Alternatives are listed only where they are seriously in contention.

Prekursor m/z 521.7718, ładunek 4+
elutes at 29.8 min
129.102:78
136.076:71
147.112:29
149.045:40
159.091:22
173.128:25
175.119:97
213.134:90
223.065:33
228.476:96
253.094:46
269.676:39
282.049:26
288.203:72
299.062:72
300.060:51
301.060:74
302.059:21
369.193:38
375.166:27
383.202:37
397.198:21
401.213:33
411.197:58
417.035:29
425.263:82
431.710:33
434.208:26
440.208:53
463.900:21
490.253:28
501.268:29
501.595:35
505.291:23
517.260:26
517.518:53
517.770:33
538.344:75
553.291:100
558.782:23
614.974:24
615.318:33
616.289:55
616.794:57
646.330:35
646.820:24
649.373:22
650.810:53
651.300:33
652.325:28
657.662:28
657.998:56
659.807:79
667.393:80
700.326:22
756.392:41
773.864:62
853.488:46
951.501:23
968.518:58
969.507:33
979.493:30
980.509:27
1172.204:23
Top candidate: LQEREHSVHDSVELHLR
ID confidence: 99%
Elemental formula: C88H142N30O29 | Calculated monoisotopic mass: 2083.0559 Da | Matched intensity: 61% | Backbone bonds with an ion: 12 of 16 | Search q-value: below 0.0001 | Taxon: Homo sapiens | Order not shown by the fragments: E3-H6, S7-V8
Fragment annotation:
ion	m/z
y1	175.119
y3^2	213.134
int HD	253.094
y4^2	269.676
y2	288.203
y9^3	369.193
b6^2	397.198
b10^3	411.197
y3	425.263
b7-H2O^2	431.710
b11^3	440.208
b8^2	490.253
p-H2O^4	517.260
p-NH3^4	517.518
p-NH3^4 iso1	517.770
y4	538.344
y9^2	553.291
b9^2	558.782
y15^3	614.974
b10^2	616.289
b10^2 iso1	616.794
y11^2	646.330
y5-H2O	649.373
b11-H2O^2	650.810
b11-NH3^2	651.300
y16^3	657.662
y16^3 iso1	657.998
b11^2	659.807
y5	667.393
b12-H2O^2	700.326
b13^2	773.864
y7	853.488
y8-NH3	951.501
y8	968.518
b8	979.493

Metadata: Organism(s): Homo sapiens. The sample: strain: HEK-293T; material: nuclear extract; extract: mNeonGreen-Trap immunoprecipitation. The proteins were cleaved with trypsin. These are HCD spectra acquired on Orbitrap Exploris 480.